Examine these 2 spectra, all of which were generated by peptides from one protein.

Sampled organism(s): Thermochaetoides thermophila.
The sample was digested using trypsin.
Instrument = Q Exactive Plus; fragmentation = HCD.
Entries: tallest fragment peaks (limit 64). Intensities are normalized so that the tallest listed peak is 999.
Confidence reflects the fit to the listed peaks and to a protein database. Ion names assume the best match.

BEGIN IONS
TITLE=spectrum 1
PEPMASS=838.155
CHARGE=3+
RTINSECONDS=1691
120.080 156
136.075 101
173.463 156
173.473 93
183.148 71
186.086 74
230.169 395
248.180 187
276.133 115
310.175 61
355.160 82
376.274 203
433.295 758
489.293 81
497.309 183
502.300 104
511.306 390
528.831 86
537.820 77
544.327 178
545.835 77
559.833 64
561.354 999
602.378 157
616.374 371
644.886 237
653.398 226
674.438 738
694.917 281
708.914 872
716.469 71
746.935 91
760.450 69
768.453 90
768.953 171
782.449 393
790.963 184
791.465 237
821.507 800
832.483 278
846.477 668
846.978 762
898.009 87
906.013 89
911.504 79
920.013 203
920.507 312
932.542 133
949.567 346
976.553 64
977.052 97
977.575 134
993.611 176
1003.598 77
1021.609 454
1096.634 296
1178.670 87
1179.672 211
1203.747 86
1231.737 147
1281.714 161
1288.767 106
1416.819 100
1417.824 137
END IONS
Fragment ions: 376.27 (y1 +K(tmt)), 433.30 (y2 +G), 561.35 (y3 +Q), 674.44 (y4 +I), 821.51 (y5 +F), 949.57 (y6 +Q), 1096.63 (y7 +F), 1281.71 (y9 +GQ), 716.47 (b2 +(tmt)-K(tmt)Q(deam)), 1021.61 (b5 +FGT), 511.31 (b5++), 559.83 (b6++ +P), 1231.74 (b7 +I), 616.37 (b7++), 1288.77 (b8 +G), 644.89 (b8++), 1416.82 (b9 +Q), 708.91 (b9++), 782.45 (b10++ +F), 846.48 (b11++ +Q), 920.01 (b12++ +F), 976.55 (b13++ +I), 544.33 (y3-NH3), 932.54 (y6-NH3), 1003.60 (b5-H2O), 502.30 (b5-H2O++), 911.50 (b12-NH3++), 993.61 (a5), 1203.75 (a7), 832.48 (precursor-NH3+++), 186.09 (internal GQ), 276.13 (internal QF), 120.08 (imm(F)), 230.17 (cleaved tag), 846.98 (b11++ iso1), 920.51 (b12++ iso1), 977.05 (b13++ iso1), 1417.82 (b9 iso1)
Plausible peptides:
1. (tmt)-K(tmt)Q(deam)FGTPIGQFQFIQGK(tmt) - 99%

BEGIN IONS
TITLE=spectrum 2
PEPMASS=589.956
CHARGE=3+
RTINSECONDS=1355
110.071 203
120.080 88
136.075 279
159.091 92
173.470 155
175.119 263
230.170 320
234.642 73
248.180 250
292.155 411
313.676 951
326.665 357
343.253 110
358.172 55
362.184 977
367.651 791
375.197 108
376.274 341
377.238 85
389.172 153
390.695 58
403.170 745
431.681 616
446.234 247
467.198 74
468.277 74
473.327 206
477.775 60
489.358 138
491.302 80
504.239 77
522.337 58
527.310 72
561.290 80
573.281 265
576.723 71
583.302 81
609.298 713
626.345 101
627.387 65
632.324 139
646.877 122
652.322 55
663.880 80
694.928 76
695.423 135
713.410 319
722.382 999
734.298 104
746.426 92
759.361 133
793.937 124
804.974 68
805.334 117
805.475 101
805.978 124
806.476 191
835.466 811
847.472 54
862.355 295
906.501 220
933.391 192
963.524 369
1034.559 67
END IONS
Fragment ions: 175.12 (y1 +R), 375.20 (y3 +AE), 446.23 (y4 +A), 609.30 (y5 +Y), 722.38 (y6 +L), 835.47 (y7 +I), 906.50 (y8 +A), 963.52 (y9 +G), 1034.56 (y10 +A), 468.28 (b2 +(tmt)-TH), 234.64 (b2++), 583.30 (b3 +D), 292.16 (b3++), 734.30 (b4 +C(triox)), 367.65 (b4++), 805.33 (b5 +A), 403.17 (b5++), 862.36 (b6 +G), 431.68 (b6++), 933.39 (b7 +A), 467.20 (b7++), 358.17 (y3-NH3), 110.07 (imm(H)), 136.08 (imm(Y)), 230.17 (cleaved tag)
Plausible peptides:
1. (tmt)-THDC(triox)AGAILYAAER - 90%

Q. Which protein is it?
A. Isovaleryl-CoA dehydrogenase-like protein (CTHT_0013310, G0S1E5, Chaetomium thermophilum).

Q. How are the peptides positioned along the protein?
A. KQFGTPIGQFQFIQGK (321-336), THDCAGAILYAAER (366-379).

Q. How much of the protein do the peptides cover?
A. The sequence coverage is 30 of 439 residues, equal to 7%.